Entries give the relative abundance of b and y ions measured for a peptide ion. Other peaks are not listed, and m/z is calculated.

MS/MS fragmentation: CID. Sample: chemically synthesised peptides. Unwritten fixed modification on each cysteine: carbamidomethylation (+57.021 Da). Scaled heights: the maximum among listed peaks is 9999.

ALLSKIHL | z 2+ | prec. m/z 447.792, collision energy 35
710.456;9999 <y6>
355.732;9198 <y6 2+>
597.372;7997 <y5>
382.245;6201 <y3>
185.128;4599 <b2>
412.274;3100 <y7 2+>
269.161;1200 <y2>
510.340;1200 <y4>
298.213;1100 <b3>
763.482;700 <b7>
626.424;600 <b6>
385.245;500 <b4>
299.190;400 <y5 2+>
513.340;300 <b5>

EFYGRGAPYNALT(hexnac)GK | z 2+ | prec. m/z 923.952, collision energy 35
822.389;9999 <b13 2+>
1643.770;400 <b13>
781.363;200 <b7>
1339.643;200 <b12>

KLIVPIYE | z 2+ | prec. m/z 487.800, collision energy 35
521.261;9999 <y4>
454.339;9398 <b4>
664.476;5400 <b6>
311.124;4199 <y2>
827.539;3999 <b7>
620.329;1300 <y5>
414.273;1200 <b7 2+>
355.270;1100 <b3>
148.060;800 <y1>
424.208;100 <y3>
551.392;100 <b5>

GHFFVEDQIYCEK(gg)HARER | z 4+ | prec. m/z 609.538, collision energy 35
681.820;9999 <y9 2+>
738.362;3401 <y10 2+>
747.688;2800 <y16 3+>
454.883;1500 <y9 3+>
600.289;1400 <y8 2+>
588.293;1200 <b5>
960.421;1100 <b8>
492.577;900 <y10 3+>
573.606;900 <y12 3+>
698.803;900 <b11 2+>
717.336;900 <b6>
924.426;900 <y13 2+>
520.273;700 <y7 2+>
802.392;700 <y11 2+>
973.961;700 <y14 2+>
649.643;600 <y14 3+>
859.905;600 <y12 2+>
455.752;500 <y6 2+>
832.362;500 <b7>
195.088;400 <b2>
342.156;400 <b3>
480.714;400 <b8 2+>
489.224;400 <b4>
537.256;400 <b9 2+>
416.685;300 <b7 2+>
535.263;300 <y11 3+>
589.931;300 <b13 3+>
1073.505;300 <b9>
754.345;200 <b17 3+>
793.375;200 <y17 3+>
245.116;100 <b4 2+>
400.528;100 <y8 3+>
531.300;100 <y4>
618.788;100 <b10 2+>
635.618;100 <b14 3+>
763.324;100 <b12 2+>

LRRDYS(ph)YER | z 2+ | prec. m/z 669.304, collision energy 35
612.761;9999 <y8 2+>
541.320;3100 <b4>
797.287;3100 <y5>
426.294;2300 <b3>
1163.488;1999 <b8>
467.225;1000 <y3>
912.313;800 <y6>
1068.415;800 <y7>
534.711;500 <y7 2+>
634.223;500 <y4>
704.384;500 <b5>
582.248;400 <b8 2+>
304.162;300 <y2>
270.192;200 <b2>
517.726;200 <b7 2+>
871.382;200 <b6>
436.195;100 <b6 2+>
1034.446;100 <b7>

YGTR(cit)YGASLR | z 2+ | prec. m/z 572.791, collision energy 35
666.357;9999 <y6>
503.294;5297 <y5>
462.749;2300 <y8 2+>
375.235;1700 <y3>
479.225;1200 <b4>
446.272;1000 <y4>
823.442;1000 <y7>
322.140;900 <b3>
642.288;700 <b5>
288.203;500 <y2>
175.119;400 <y1>
221.092;300 <b2>
491.259;300 <y9 2+>
770.347;300 <b7>
970.463;300 <b9>
981.511;300 <y9>
412.225;200 <y7 2+>
857.379;200 <b8>
924.490;200 <y8>
485.735;100 <b9 2+>

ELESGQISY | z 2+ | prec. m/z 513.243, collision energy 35
757.373;9999 <b7>
844.405;9252 <b8>
269.113;8617 <y2>
644.289;6703 <b6>
382.197;6064 <y3>
182.081;5956 <y1>
654.309;3298 <y6>
896.436;1383 <y8>
372.177;1277 <b3>
567.277;1170 <y5>
459.209;638 <b4>
783.352;425 <y7>
243.134;213 <b2>

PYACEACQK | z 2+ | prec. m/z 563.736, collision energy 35
866.349;9999 <y7>
1029.413;4199 <y8>
795.312;3300 <y6>
261.123;2400 <b2>
506.239;1999 <y4>
515.210;1899 <y8 2+>
635.282;1700 <y5>
492.191;1400 <b4>
332.160;1300 <b3>
435.202;1000 <y3>
621.234;1000 <b5>
980.360;900 <b8>
692.271;800 <b6>
275.171;600 <y2>
852.302;600 <b7>
398.160;300 <y6 2+>
433.678;200 <y7 2+>

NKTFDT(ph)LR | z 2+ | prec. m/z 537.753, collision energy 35
832.360;9999 <y6>
288.203;6498 <y2>
480.731;4299 <y7 2+>
243.145;4099 <b2>
606.288;4099 <b5>
731.312;4099 <y5>
469.217;2900 <y3>
344.193;2199 <b3>
175.119;1899 <y1>
491.261;1000 <b4>
584.244;1000 <y4>
900.386;800 <b7>
787.302;400 <b6>
303.648;200 <b5 2+>
394.155;200 <b6 2+>
416.684;200 <y6 2+>
450.697;200 <b7 2+>
292.626;100 <y4 2+>

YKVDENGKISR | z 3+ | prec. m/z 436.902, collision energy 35
509.270;9999 <y9 2+>
459.736;1600 <y8 2+>
402.222;1300 <y7 2+>
573.317;1100 <y10 2+>
292.166;900 <b2>
375.235;700 <y3>
337.701;600 <y6 2+>
391.234;300 <b3>
403.688;300 <b7 2+>
506.261;300 <b4>
175.119;200 <y1>
262.151;200 <y2>
560.352;200 <y5>
635.304;100 <b5>

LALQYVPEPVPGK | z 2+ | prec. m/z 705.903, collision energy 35
723.404;9999 <y7>
1110.619;6899 <b10>
688.403;6498 <b6>
301.187;4499 <y3>
985.535;3200 <y9>
822.472;3100 <y8>
589.334;1400 <b5>
613.843;1400 <y11 2+>
497.308;1300 <y5>
426.271;700 <b4>
914.498;700 <b8>
1113.594;600 <y10>
557.301;400 <y10 2+>
298.213;200 <b3>
626.351;200 <y6>
785.456;200 <b7>
313.679;100 <y6 2+>
1226.678;100 <y11>

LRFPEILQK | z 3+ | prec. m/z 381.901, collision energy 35
322.182;9999 <b5 2+>
501.340;7099 <y4>
388.255;6699 <y3>
643.356;5000 <b5>
364.221;3701 <y6 2+>
251.173;3000 <y4 2+>
417.261;2199 <b3>
270.192;1500 <b2>
435.266;1500 <b7 2+>
437.755;1000 <y7 2+>
275.171;900 <y2>
515.806;800 <y8 2+>
194.631;700 <y3 2+>
257.660;700 <b4 2+>
756.440;700 <b6>
147.113;500 <y1>
499.295;500 <b8 2+>
630.382;500 <y5>
209.134;100 <b3 2+>

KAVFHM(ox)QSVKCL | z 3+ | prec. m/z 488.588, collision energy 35
668.331;9999 <y11 2+>
632.812;3415 <y10 2+>
583.335;2683 <b5>
292.133;1830 <y2>
441.215;1708 <y7 2+>
473.234;1708 <b8 2+>
586.816;1219 <b10 2+>
606.328;975 <y5>
429.718;854 <b7 2+>
509.744;854 <y8 2+>
365.689;732 <b6 2+>
446.276;732 <b4>
420.228;610 <y3>
522.768;488 <b9 2+>
734.387;488 <y6>
1044.530;488 <b9>
519.296;366 <y4>
666.831;366 <b11 2+>
730.370;244 <b6>
881.422;244 <y7>

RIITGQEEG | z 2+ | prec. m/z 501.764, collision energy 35
464.248;9999 <b8 2+>
383.277;2900 <b3>
798.447;2300 <b7>
484.324;1999 <b4>
620.252;1800 <y6>
669.404;1800 <b6>
399.727;1100 <b7 2+>
519.205;500 <y5>
205.082;400 <y2>
334.124;400 <y3>
270.192;200 <b2>
335.206;200 <b6 2+>
541.346;200 <b5>
733.336;200 <y7>
462.183;100 <y4>